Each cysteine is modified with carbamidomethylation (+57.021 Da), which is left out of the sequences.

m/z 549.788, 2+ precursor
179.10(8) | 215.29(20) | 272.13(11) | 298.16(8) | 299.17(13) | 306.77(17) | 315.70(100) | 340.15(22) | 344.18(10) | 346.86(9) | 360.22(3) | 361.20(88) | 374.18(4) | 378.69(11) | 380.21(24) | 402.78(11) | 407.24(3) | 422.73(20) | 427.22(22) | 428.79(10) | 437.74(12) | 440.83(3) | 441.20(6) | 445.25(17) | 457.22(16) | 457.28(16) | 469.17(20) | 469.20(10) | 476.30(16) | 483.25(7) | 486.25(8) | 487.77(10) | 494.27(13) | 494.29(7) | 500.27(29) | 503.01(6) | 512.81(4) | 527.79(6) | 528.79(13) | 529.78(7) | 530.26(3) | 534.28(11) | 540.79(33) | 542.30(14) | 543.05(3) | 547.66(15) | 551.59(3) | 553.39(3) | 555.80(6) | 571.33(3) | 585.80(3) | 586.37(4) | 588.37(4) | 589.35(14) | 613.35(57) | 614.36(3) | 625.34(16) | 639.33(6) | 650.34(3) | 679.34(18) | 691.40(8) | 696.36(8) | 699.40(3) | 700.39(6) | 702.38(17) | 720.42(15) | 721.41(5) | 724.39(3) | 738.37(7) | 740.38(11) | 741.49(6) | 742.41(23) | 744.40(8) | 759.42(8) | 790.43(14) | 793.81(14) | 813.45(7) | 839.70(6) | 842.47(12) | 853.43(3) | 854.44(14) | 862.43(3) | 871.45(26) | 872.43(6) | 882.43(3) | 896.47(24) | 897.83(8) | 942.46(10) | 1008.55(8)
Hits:
- (-17.03)-QVEELRWR [medium]
Neutral mass: 1097.561 Da
Annotation: 315.70 [y4^2+], 340.15 [b3], 344.18 [y2-NH3], 361.20 [y2], 380.21 [y5^2+], 469.20 [b4], 494.27 [y7^2+], 500.27 [y3-NH3], 540.79 [parent-H2O^2+], 613.35 [y4-NH3], 738.37 [b6], 742.41 [y5-NH3], 759.42 [y5], 871.45 [y6-NH3]

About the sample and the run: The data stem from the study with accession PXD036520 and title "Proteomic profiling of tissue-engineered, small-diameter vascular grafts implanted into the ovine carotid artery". The specimen is from Ovis aries. Digested with trypsin. These spectra were measured on timsTOF Pro.